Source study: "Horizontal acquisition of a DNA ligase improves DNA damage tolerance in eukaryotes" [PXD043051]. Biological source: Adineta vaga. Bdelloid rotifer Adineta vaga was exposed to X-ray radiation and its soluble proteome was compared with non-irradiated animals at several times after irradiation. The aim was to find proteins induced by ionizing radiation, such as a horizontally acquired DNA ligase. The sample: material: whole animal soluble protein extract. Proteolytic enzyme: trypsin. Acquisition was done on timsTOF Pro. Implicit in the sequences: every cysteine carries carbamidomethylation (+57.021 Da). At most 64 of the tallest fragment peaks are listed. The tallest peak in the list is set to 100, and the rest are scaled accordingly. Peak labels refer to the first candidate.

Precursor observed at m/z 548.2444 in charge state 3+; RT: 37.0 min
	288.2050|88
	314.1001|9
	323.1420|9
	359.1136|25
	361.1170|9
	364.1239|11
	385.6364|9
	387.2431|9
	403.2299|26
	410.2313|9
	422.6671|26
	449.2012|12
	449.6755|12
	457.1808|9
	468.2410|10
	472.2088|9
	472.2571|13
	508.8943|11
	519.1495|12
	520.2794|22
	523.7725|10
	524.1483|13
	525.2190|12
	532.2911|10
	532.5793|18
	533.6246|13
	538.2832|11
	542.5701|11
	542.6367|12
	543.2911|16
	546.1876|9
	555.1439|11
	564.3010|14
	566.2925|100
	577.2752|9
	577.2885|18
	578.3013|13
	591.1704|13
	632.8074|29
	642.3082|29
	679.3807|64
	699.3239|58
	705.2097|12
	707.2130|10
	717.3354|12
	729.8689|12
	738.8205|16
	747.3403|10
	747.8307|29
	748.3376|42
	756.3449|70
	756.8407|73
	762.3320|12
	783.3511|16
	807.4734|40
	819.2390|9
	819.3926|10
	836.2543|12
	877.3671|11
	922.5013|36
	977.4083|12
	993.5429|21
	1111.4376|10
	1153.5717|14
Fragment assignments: 288.2050 y2, 403.2299 y3, 566.2925 y4, 679.3807 y5, 807.4734 y6, 922.5013 y7, 993.5429 y8, 1153.5717 y9, 577.2885 y9++, 699.3239 y11++, 756.3449 y12++, 361.1170 b3, 836.2543 b7, 632.8074 y10-H2O++, 747.3403 y12-H2O++, 747.8307 y12-NH3++, 819.2390 b7-NH3, 542.5701 precursor-NH3+++, 519.1495 internal NDEC, 520.2794 internal DKIY, 748.3376 y12-NH3++ iso1, 756.8407 y12++ iso1
Top hit: MNDECADKIYDIR 99%
Modifications: only the fixed ones | Formula: C67H107N19O25S2 | Monoisotopic mass: 1641.7127 Da | Precursor error: -0.8 ppm | Explained intensity: 60% | Backbone bonds with an ion: 11 of 12 | Protein: Uncharacterized protein (BJG266_LOCUS10020, A0A818QS67) | Residues the ladder does not order: I12-R13